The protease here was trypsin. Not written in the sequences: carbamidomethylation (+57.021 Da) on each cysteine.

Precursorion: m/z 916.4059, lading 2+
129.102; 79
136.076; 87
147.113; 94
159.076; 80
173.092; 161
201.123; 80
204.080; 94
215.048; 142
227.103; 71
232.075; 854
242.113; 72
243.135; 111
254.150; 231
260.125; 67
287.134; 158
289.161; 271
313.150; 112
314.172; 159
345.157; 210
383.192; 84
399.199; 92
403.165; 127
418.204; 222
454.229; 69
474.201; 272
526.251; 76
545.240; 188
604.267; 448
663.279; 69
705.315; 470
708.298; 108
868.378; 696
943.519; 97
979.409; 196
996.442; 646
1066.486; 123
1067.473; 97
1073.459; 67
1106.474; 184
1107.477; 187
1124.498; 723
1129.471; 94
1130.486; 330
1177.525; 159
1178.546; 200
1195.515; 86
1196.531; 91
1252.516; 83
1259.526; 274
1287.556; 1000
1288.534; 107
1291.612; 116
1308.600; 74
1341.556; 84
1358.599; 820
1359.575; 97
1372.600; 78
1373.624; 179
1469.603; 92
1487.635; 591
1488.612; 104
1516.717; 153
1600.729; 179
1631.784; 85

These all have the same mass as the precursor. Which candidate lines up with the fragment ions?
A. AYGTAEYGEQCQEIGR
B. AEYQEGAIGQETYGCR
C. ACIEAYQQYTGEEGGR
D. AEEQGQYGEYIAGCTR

Answer: C
Ion types: b and y; matched: 0 for A, 0 for B, 16 for C and 0 for D.

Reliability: 90%
Labelled peaks: {"136.08": "Imm-Y", "159.08": "internal TG", "204.08": "a(2)", "232.08": "b(2)", "243.14": "internal IE", "289.16": "y(3)", "314.17": "internal IEA", "345.16": "b(3)", "403.17": "internal CIE", "418.20": "y(4)", "474.20": "b(4)", "545.24": "b(5)", "604.27": "y(6)", "705.32": "y(7)", "708.30": "b(6)", "868.38": "y(8)", "979.41": "y(9)-17", "996.44": "y(9)", "1106.47": "y(10)-18", "1107.48": "y(10)-17", "1124.50": "y(10)", "1287.56": "y(11)", "1341.56": "y(12)-17", "1358.60": "y(12)", "1487.64": "y(13)", "1600.73": "y(14)"}